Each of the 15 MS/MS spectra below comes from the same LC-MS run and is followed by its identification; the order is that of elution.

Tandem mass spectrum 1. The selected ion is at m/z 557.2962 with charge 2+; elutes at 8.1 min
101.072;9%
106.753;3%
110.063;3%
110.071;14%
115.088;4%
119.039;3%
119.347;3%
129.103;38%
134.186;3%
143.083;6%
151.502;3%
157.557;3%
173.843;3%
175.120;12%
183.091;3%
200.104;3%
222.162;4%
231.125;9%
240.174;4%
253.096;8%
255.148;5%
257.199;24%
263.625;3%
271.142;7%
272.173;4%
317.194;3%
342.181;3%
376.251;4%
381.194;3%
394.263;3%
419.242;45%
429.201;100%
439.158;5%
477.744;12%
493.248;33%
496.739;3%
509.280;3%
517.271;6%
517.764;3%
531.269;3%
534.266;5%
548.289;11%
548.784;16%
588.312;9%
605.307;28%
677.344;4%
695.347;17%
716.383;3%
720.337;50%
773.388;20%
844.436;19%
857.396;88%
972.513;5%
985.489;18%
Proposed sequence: KKHDADFPR
Confidence: 99%
Monoisotopic mass: 1112.5727 Da
Mass error: +4.6 ppm
Bonds covered: 8 of 8
Protein match: Carbamoyltransferase (C3Y92_00980, A0A4P6HG22)
Annotated peaks: 110.071 = Imm-H, 175.120 = y1, 240.174 = b2-17, 253.096 = HD internal, 255.148 = b4^2, 257.199 = b2, 272.173 = y2, 376.251 = b3-18, 394.263 = b3, 419.242 = y3, 429.201 = y7^2, 439.158 = HDAD internal, 493.248 = y8^2, 509.280 = b4, 534.266 = y4, 548.289 = p-18^2, 548.784 = p-17^2, 605.307 = y5, 677.344 = b6-18, 695.347 = b6, 720.337 = y6, 857.396 = y7, 985.489 = y8

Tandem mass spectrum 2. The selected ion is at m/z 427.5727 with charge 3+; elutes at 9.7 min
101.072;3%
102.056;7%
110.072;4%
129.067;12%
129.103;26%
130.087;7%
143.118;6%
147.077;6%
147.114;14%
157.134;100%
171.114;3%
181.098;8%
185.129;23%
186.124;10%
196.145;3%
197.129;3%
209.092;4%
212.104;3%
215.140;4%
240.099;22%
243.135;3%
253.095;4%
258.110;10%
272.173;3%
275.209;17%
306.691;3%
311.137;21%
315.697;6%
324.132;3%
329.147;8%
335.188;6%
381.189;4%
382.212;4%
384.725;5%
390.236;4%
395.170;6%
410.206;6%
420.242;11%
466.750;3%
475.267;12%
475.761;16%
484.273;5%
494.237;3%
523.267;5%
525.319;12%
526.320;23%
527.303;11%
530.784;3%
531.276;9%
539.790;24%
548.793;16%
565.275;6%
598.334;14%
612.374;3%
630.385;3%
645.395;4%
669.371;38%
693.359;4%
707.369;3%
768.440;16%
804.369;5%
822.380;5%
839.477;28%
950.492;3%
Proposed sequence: AIEQAVAAHDKK
Confidence: 99%
Monoisotopic mass: 1279.6884 Da
Mass error: +6.1 ppm
Bonds covered: 9 of 11
Protein match: Lon protease (lon, A0A4P6HRY7)
Annotated peaks: 101.072 = Imm-Q, 102.056 = Imm-E, 110.072 = Imm-H, 129.103 = y1-18, 130.087 = y1-17, 143.118 = AV-28 internal, 147.114 = y1, 157.134 = a2, 171.114 = AV internal, 185.129 = b2, 215.140 = IE-28 internal, 240.099 = EQ-18 internal, 243.135 = IE internal, 253.095 = HD internal, 258.110 = EQ internal, 275.209 = y2, 311.137 = EQA-18 internal, 324.132 = AHD internal, 329.147 = EQA internal, 335.188 = y6^2, 381.189 = HDK internal, 384.725 = y7^2, 390.236 = y3, 395.170 = AAHD internal, 420.242 = y8^2, 475.267 = y9-18^2, 475.761 = y9-17^2, 484.273 = y9^2, 539.790 = y10-18^2, 548.793 = y10^2, 598.334 = y5, 669.371 = y6, 768.440 = y7, 839.477 = y8

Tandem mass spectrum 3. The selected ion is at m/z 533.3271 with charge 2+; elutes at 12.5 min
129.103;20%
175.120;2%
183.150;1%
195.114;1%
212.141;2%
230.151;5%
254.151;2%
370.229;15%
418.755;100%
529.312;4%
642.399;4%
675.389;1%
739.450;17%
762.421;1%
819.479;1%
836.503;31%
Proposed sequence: TKPPLGTPVR
Confidence: 99%
Monoisotopic mass: 1064.6342 Da
Mass error: +5.1 ppm
Bonds covered: 5 of 9
Protein match: Glutamate synthase (C3Y92_19820, A0A4P6HPY1)
Annotated peaks: 175.120 = y1, 195.114 = PP internal, 212.141 = b2-18, 230.151 = b2, 370.229 = y7^2, 418.755 = y8^2, 529.312 = y5, 642.399 = y6, 739.450 = y7, 819.479 = y8-17, 836.503 = y8

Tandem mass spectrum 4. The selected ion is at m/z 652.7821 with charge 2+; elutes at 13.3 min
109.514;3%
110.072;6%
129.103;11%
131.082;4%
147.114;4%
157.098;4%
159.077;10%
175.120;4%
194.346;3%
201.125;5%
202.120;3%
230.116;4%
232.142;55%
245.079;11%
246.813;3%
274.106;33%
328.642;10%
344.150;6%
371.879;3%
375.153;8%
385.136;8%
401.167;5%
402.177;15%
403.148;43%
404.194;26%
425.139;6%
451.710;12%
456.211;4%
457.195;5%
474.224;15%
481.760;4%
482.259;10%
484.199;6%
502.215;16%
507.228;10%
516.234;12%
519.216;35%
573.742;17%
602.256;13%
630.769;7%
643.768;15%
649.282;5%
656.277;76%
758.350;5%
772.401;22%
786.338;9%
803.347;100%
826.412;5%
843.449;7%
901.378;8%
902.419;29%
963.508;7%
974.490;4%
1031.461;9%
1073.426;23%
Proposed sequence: TGDEVFHDGDGR
Confidence: 99%
Monoisotopic mass: 1303.5429 Da
Mass error: +5.2 ppm
Bonds covered: 10 of 11
Protein match: Acid--CoA ligase (C3Y92_18860, A0A4P6HQV2)
Annotated peaks: 110.072 = Imm-H, 131.082 = a2, 159.077 = b2, 175.120 = y1, 232.142 = y2, 245.079 = DE internal, 274.106 = b3, 328.642 = y6^2, 344.150 = DEV internal, 375.153 = a4, 385.136 = b4-18, 401.167 = GDEV internal, 402.177 = y7^2, 403.148 = b4, 404.194 = y4, 451.710 = y8^2, 474.224 = a5, 484.199 = b5-18, 502.215 = b5, 507.228 = y9-18^2, 516.234 = y9^2, 519.216 = y5, 573.742 = y10^2, 602.256 = y11^2, 643.768 = p-18^2, 649.282 = b6, 656.277 = y6, 758.350 = a7, 786.338 = b7, 803.347 = y7, 901.378 = b8, 902.419 = y8, 1031.461 = y9, 1073.426 = b10

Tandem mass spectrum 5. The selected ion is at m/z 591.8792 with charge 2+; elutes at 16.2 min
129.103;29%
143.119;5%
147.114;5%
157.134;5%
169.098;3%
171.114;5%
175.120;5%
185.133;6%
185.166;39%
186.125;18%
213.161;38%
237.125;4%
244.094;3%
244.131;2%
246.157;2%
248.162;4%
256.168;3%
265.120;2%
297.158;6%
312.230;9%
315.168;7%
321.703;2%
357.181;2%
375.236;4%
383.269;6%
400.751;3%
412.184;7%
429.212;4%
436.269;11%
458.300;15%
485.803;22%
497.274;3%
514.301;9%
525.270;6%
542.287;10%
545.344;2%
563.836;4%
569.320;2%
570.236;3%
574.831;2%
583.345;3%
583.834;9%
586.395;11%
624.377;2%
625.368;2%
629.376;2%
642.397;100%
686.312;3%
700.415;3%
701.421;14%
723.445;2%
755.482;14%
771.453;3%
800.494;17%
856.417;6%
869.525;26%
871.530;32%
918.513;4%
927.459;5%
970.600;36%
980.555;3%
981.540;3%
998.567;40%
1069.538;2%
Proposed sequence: VIVAVDKPITK
Confidence: 99%
Monoisotopic mass: 1181.7384 Da
Mass error: +4.6 ppm
Bonds covered: 8 of 10
Protein match: DNA-directed RNA polymerase subunit beta (rpoB, A0A4P6HLU9)
Annotated peaks: 129.103 = y1-18, 147.114 = y1, 185.166 = a2, 213.161 = b2, 248.162 = y2, 312.230 = b3, 383.269 = b4, 400.751 = y7^2, 436.269 = y8^2, 458.300 = y4, 485.803 = y9^2, 586.395 = y5, 701.421 = y6, 800.494 = y7, 871.530 = y8, 970.600 = y9
Probably co-isolated: GKENLPAVTVR, charge 2, m/z 592.35; its peaks: 175.120 = y1, 186.125 = b2, 315.168 = b3, 375.236 = y3, 429.212 = b4, 545.344 = y5, 642.397 = y6, 755.482 = y7, 869.525 = y8, 998.567 = y9

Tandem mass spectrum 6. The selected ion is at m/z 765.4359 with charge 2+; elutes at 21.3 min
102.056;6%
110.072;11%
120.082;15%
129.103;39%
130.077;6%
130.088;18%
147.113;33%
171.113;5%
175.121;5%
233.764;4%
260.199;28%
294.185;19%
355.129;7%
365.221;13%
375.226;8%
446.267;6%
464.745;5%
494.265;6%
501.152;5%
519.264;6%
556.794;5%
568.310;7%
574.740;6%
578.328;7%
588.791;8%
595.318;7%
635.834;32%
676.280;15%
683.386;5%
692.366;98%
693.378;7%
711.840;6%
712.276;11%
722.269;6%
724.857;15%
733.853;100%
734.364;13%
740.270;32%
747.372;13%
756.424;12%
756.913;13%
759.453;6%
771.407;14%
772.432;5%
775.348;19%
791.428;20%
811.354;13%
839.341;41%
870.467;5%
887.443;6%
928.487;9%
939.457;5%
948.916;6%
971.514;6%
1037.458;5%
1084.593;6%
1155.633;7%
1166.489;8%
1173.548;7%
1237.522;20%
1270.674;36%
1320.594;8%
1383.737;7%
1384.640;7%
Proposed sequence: RELEKDVTLADLK
Confidence: 99%
Monoisotopic mass: 1528.8461 Da
Mass error: +7.3 ppm
Bonds covered: 7 of 12
Protein match: Homocysteine biosynthesis enzyme sulfur-incorporation domain-containing protein (C3Y92_19940, A0A4P6HRB6)
Annotated peaks: 102.056 = Imm-E, 129.103 = y1-18, 130.088 = y1-17, 147.113 = y1, 260.199 = y2, 375.226 = y3, 446.267 = y4, 578.328 = b10^2, 635.834 = b11^2, 683.386 = b12-18^2, 692.366 = b12^2, 756.424 = p-18^2, 756.913 = p-17^2, 759.453 = y7, 771.407 = b6, 870.467 = b7, 971.514 = b8, 1084.593 = b9, 1155.633 = b10, 1270.674 = b11, 1383.737 = b12

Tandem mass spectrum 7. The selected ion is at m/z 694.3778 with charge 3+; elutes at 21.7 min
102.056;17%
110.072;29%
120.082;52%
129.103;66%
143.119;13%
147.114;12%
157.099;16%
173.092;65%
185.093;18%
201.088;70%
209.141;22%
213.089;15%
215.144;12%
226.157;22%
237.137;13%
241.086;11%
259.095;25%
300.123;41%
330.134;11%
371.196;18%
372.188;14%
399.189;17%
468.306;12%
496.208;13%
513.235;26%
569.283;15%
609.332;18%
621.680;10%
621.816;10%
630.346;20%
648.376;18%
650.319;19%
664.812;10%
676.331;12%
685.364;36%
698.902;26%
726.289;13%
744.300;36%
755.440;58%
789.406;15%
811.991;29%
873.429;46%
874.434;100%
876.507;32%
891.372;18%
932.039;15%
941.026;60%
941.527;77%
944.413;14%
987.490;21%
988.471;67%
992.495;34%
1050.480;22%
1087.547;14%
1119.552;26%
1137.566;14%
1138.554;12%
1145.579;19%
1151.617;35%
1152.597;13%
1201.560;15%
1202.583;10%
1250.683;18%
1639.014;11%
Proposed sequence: AEEEILTLEAKEKEHIAK
Confidence: 90%
Monoisotopic mass: 2080.1052 Da
Mass error: +3.1 ppm
Bonds covered: 7 of 17
Protein match: Sigma-54-dependent Fis family transcriptional regulator (C3Y92_00605, A0A4P6HFU7)
Annotated peaks: 102.056 = Imm-E, 110.072 = Imm-H, 129.103 = y1-18, 147.114 = y1, 173.092 = a2, 201.088 = b2, 330.134 = b3, 648.376 = y11^2, 698.902 = y12^2, 755.440 = y13^2, 811.991 = y14^2, 876.507 = y15^2, 941.026 = y16^2, 941.527 = y16^2 13C
Probably co-isolated: SPDVNPNNERFP, charge 2, m/z 693.33; its peaks: 185.093 = b2, 300.123 = b3, 399.189 = b4, 513.235 = b5, 873.429 = y7

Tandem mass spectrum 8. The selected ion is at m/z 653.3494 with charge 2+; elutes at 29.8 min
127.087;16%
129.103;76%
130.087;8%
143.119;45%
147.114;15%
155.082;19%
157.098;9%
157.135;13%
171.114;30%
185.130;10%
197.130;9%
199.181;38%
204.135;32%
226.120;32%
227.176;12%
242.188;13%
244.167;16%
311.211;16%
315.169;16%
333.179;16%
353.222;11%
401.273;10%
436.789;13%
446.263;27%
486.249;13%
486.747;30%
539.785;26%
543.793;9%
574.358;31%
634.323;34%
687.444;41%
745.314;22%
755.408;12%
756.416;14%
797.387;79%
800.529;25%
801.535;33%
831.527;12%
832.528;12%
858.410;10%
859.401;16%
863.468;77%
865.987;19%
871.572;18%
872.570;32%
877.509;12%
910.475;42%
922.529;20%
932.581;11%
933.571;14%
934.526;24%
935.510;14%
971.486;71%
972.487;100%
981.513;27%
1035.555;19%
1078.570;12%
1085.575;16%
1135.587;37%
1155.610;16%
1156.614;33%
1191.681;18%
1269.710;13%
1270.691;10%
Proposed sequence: AVGPALYFENPK
Confidence: 99%
Monoisotopic mass: 1304.6765 Da
Mass error: +5.9 ppm
Bonds covered: 8 of 11
Protein match: Menaquinone biosynthesis decarboxylase (C3Y92_10255, A0A4P6HLL4)
Annotated peaks: 129.103 = y1-18, 130.087 = y1-17, 143.119 = a2, 147.114 = y1, 171.114 = b2, 226.120 = GPA internal, 244.167 = y2, 539.785 = y9^2, 634.323 = y5, 797.387 = y6, 910.475 = y7, 981.513 = y8, 1078.570 = y9, 1135.587 = y10
Probably co-isolated: IIGRDAETDLALLKIEGK, charge 3, m/z 652.38; its peaks: 204.135 = y2, 227.176 = b2, 333.179 = y3, 446.263 = y4, 574.358 = y5, 687.444 = y6, 755.408 = b7, 800.529 = y7, 871.572 = y8, 971.486 = b9, 1155.610 = b11

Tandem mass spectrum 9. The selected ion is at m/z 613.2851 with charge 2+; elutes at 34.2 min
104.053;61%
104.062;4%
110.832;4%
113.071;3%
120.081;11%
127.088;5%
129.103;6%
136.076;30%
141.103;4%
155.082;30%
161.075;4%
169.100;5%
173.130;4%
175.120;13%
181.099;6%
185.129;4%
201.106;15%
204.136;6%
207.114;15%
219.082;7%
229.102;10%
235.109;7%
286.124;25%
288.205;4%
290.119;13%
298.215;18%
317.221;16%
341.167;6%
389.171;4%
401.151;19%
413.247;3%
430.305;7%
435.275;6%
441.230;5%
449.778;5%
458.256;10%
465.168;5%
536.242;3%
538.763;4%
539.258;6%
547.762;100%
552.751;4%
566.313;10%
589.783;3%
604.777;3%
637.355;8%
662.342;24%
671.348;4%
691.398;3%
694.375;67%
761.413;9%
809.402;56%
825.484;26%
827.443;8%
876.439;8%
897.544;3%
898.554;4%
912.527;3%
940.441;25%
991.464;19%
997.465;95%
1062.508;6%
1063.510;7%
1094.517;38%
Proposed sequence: MPGMDGAMFLR
Confidence: 99%
Monoisotopic mass: 1224.5454 Da
Mass error: +8.4 ppm
Bonds covered: 10 of 10
Protein match: Two-component system response regulator (C3Y92_03255, A0A4P6HGP7)
Annotated peaks: 104.053 = Imm-M, 120.081 = Imm-F, 127.088 = PG-28 internal, 155.082 = PG internal, 175.120 = y1, 201.106 = a2, 229.102 = b2, 286.124 = b3, 288.205 = y2, 401.151 = PGMD internal, 435.275 = y3, 538.763 = y10-18^2, 547.762 = y10^2, 566.313 = y4, 637.355 = y5, 694.375 = y6, 809.402 = y7, 940.441 = y8, 997.465 = y9, 1094.517 = y10
Probably co-isolated: YADDVGFPWR, charge 2, m/z 613.29; its peaks: 235.109 = b2, 458.256 = y3, 662.342 = y5, 761.413 = y6, 876.439 = y7, 991.464 = y8, 1062.508 = y9

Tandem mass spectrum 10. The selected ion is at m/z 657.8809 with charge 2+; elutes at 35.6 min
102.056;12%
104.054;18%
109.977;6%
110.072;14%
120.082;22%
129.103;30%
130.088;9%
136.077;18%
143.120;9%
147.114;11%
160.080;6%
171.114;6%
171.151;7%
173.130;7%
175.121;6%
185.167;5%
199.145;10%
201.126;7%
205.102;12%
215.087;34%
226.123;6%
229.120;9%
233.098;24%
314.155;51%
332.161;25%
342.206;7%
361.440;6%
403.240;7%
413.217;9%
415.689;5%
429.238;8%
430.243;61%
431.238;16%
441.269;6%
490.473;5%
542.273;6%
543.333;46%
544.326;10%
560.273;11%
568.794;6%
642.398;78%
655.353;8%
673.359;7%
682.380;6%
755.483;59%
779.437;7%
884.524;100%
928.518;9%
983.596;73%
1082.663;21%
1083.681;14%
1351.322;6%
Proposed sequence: MTVVEIVLPTGR
Confidence: 99%
Monoisotopic mass: 1313.7377 Da
Mass error: +7.2 ppm
Bonds covered: 8 of 11
Protein match: Carbonate dehydratase (C3Y92_15405, A0A4P6HMV4)
Annotated peaks: 102.056 = Imm-E, 104.054 = Imm-M, 171.151 = VV-28 internal, 173.130 = TV-28 internal, 175.121 = y1, 199.145 = VV internal, 201.126 = TV internal, 205.102 = a2, 215.087 = b2-18, 229.120 = VE internal, 233.098 = b2, 314.155 = b3-18, 332.161 = b3, 342.206 = VEI internal, 403.240 = a4, 413.217 = b4-18, 429.238 = TVVE internal, 430.243 = y4, 431.238 = b4, 542.273 = b5-18, 543.333 = y5, 560.273 = b5, 642.398 = y6, 655.353 = b6-18, 673.359 = b6, 755.483 = y7, 884.524 = y8, 983.596 = y9, 1082.663 = y10

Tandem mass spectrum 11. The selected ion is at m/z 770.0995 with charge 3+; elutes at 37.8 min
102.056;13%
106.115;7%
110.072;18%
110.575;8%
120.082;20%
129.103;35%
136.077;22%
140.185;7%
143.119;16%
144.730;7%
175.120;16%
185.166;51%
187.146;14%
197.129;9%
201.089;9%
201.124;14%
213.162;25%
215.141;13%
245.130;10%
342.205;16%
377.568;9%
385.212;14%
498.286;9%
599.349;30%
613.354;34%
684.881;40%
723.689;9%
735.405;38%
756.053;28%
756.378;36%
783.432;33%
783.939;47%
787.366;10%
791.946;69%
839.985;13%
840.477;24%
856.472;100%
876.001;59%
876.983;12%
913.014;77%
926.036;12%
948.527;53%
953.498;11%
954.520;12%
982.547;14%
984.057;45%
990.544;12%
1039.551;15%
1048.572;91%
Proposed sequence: LVEAALELTGNPGRPLGFLANR
Confidence: 90%
Monoisotopic mass: 2307.2699 Da
Mass error: +2.9 ppm
Bonds covered: 10 of 21
Protein match: Acetoacetate decarboxylase (C3Y92_16395, A0A4P6HNS8)
Annotated peaks: 102.056 = Imm-E, 120.082 = Imm-F, 175.120 = y1, 185.166 = a2, 187.146 = LT-28 internal, 197.129 = LT-18 internal, 201.089 = EA internal, 213.162 = b2, 215.141 = LT internal, 342.205 = b3, 385.212 = EAAL internal, 599.349 = y11^2, 684.881 = y13^2, 735.405 = y14^2, 783.432 = y15-17^2, 783.939 = y15-17^2 13C, 791.946 = y15^2, 856.472 = y16^2, 913.014 = y17^2, 948.527 = y18^2, 984.057 = y19^2, 1048.572 = y20^2

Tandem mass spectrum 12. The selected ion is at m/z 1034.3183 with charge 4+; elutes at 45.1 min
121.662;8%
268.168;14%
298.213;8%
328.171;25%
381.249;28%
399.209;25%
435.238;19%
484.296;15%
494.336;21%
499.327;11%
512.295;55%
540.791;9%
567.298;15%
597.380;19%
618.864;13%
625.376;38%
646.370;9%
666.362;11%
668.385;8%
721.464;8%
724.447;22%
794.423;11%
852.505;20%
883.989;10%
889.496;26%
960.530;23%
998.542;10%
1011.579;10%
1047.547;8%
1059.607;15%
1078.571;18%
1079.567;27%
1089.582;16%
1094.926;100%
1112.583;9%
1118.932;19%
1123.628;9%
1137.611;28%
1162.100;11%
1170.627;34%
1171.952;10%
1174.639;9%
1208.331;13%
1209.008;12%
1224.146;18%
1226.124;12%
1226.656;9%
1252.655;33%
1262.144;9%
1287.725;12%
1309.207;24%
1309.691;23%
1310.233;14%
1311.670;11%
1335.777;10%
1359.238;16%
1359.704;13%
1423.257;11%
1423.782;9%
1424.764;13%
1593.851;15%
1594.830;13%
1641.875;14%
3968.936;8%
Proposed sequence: MPVALIVGAPPMLQVIGPQKTPEHLNDLDVAGGLAGVPYR
Confidence: 90%
Monoisotopic mass: 4133.2170 Da
Mass error: +6.6 ppm
Bonds covered: 16 of 39
Protein match: 3-octaprenyl-4-hydroxybenzoate carboxy-lyase (C3Y92_05150, A0A4P6HHQ7)
Annotated peaks: 268.168 = PVA internal, 298.213 = ALI internal, 328.171 = b3, 399.209 = b4, 435.238 = y3, 484.296 = a5, 494.336 = PVALI internal, 512.295 = b5, 567.298 = PPMLQ internal, 597.380 = a6, 625.376 = b6, 724.447 = b7, 852.505 = b9, 889.496 = y9, 960.530 = y10, 1047.547 = y20^2, 1059.607 = y11, 1094.926 = y31^3, 1137.611 = y33^3, 1170.627 = y34^3, 1174.639 = y12, 1208.331 = y35^3, 1224.146 = y23^2, 1252.655 = y24^2, 1287.725 = y13, 1309.207 = y25^2, 1641.875 = y31^2

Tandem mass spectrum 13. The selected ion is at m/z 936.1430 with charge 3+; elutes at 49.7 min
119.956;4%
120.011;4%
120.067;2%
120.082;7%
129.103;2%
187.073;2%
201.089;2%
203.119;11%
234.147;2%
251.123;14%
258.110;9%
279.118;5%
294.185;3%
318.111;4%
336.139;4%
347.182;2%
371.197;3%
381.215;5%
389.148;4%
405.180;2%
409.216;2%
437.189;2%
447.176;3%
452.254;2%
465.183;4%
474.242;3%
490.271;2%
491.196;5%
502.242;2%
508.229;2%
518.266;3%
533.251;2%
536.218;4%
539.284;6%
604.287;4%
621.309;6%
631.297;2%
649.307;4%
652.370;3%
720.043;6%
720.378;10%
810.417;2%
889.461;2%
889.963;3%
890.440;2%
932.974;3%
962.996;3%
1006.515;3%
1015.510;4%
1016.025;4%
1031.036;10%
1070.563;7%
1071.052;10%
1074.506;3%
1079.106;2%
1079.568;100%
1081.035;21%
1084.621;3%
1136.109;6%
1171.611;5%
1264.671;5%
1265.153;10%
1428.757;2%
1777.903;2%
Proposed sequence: FMGEALPPVSAFMTQDRYLLGTFSK
Confidence: 99%
Monoisotopic mass: 2805.3870 Da
Mass error: +7.2 ppm
Bonds covered: 14 of 24
Protein match: Aspartate aminotransferase (C3Y92_03610, A0A4P6HHA9)
Annotated peaks: 120.082 = Imm-F, 129.103 = y1-18, 187.073 = GE internal, 201.089 = EA internal, 234.147 = y2, 251.123 = a2, 258.110 = GEA internal, 279.118 = b2, 294.185 = PPV internal, 318.111 = MGE internal, 336.139 = b3, 371.197 = GEAL internal, 381.215 = y3, 389.148 = MGEA internal, 437.189 = a4, 447.176 = b4-18, 452.254 = PPVSA internal, 465.183 = b4, 508.229 = a5, 536.218 = b5, 539.284 = y5, 621.309 = a6, 631.297 = b6-18, 649.307 = b6, 652.370 = y6, 889.461 = y15^2, 889.963 = y15^2 13C, 932.974 = y16^2, 1031.036 = y18^2, 1070.563 = y19-18^2, 1071.052 = y19-17^2, 1079.568 = y19^2, 1084.621 = y9, 1136.109 = y20^2, 1171.611 = y21^2, 1264.671 = y23^2, 1428.757 = y12, 1777.903 = y15

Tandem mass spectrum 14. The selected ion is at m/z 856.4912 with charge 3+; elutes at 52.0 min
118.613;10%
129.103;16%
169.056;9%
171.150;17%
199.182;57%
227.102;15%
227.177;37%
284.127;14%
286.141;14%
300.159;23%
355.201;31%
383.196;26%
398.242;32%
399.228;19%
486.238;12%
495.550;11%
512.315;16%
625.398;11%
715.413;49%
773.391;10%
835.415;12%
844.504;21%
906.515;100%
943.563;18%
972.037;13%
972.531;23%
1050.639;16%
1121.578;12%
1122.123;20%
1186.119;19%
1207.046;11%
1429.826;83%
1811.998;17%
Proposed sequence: IIVGELMPEGVPFELVNTVLNKR
Confidence: 90%
Monoisotopic mass: 2566.4193 Da
Mass error: +12.6 ppm
Bonds covered: 8 of 22
Protein match: DNA-directed RNA polymerase subunit beta' (rpoC, A0A4P6HIE3)
Annotated peaks: 199.182 = a2, 227.102 = PE internal, 227.177 = b2, 284.127 = PEG internal, 286.141 = VGE internal, 300.159 = GEL internal, 383.196 = PEGV internal, 399.228 = IVGE internal, 512.315 = b5, 625.398 = b6, 715.413 = y12^2, 844.504 = y7, 906.515 = y16^2, 943.563 = y8, 972.037 = y17^2, 972.531 = y17^2 13C, 1121.578 = y20^2, 1429.826 = y12, 1811.998 = y16

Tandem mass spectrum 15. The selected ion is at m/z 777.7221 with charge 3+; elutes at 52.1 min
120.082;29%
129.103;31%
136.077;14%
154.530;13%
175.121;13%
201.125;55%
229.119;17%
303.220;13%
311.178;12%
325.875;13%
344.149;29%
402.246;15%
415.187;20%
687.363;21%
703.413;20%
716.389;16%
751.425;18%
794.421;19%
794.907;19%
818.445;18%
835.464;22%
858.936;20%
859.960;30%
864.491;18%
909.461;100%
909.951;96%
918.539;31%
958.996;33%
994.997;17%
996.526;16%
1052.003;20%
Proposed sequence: DLDAVTEVDEDLERLTDNLR
Confidence: 90%
Monoisotopic mass: 2330.1238 Da
Mass error: +8.9 ppm
Bonds covered: 9 of 19
Protein match: Chemotaxis protein CheA (C3Y92_08815, A0A4P6HMV1)
Annotated peaks: 175.121 = y1, 201.125 = a2, 229.119 = b2, 344.149 = b3, 402.246 = y3, 415.187 = b4, 687.363 = y11^2, 794.421 = y13^2, 858.936 = y14^2, 909.461 = y15^2, 958.996 = y16^2, 1052.003 = y18^2

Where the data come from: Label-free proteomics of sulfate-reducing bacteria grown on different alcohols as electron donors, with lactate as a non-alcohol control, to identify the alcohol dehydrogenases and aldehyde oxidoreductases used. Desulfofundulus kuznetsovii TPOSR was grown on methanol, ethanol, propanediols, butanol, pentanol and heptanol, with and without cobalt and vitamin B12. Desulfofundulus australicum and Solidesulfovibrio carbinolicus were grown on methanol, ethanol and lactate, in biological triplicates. Sample conditions: material: cells; genotype: wild type; treatment: electron donor: methanol; dose: 20 mM; medium: sulfate basal medium with cobalt and vitamin B12; time: mid-exponential phase. Enzyme: trypsin. The fragmentation method was HCD, and the measurements were made on Orbitrap Exploris 480.